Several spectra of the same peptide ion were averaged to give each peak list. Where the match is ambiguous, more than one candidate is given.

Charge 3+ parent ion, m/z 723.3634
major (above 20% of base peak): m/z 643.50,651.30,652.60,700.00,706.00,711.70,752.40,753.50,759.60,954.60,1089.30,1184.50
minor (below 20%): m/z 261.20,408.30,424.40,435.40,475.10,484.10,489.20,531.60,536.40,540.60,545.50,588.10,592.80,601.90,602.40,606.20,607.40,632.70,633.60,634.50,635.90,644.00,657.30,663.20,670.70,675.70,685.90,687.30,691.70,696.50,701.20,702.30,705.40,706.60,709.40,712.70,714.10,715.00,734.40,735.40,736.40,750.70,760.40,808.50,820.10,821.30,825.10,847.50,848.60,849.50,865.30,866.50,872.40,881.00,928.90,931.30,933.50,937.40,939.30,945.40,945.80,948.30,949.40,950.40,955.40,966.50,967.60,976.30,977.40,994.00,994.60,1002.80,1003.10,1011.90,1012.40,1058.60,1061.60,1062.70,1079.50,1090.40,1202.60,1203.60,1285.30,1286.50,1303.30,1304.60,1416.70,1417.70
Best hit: YPELTNEEILTLTDQFNK
Probability correct: 0.99
Calculated monoisotopic mass: 2167.0685 Da; Share of listed intensity explained: 46%; Cleavages seen: 9 of 17; Source protein: Fimbrin (fim1, O59945); Species: Schizosaccharomyces pombe
Explained peaks: 408.30 y3 +FNK, 651.30 y5 +DQ, 752.40 y6 +T, 865.30 y7 +L, 966.50 y8 +T, 1079.50 y9 +L, 1003.10 y17^2, 976.30 b8, 1202.60 b10 +IL, 601.90 b10^2, 652.60 b11^2 +T, 1416.70 b12 +L, 759.60 b13^2 +T, 1011.90 b17^2, 734.40 y6-18, 643.50 b11-18^2, 700.00 b12-18^2, 847.50 b7 or y7-18, 954.60 y16^2 or b16^2, 753.50 y6+i, 967.60 y8+i, 977.40 b8+i, 1203.60 b10+i, 1417.70 b12+i

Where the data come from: Taxonomy: Schizosaccharomyces pombe. How were the ions fragmented? By CID. Fragment masses are of low resolution, good to about 0.5 m/z.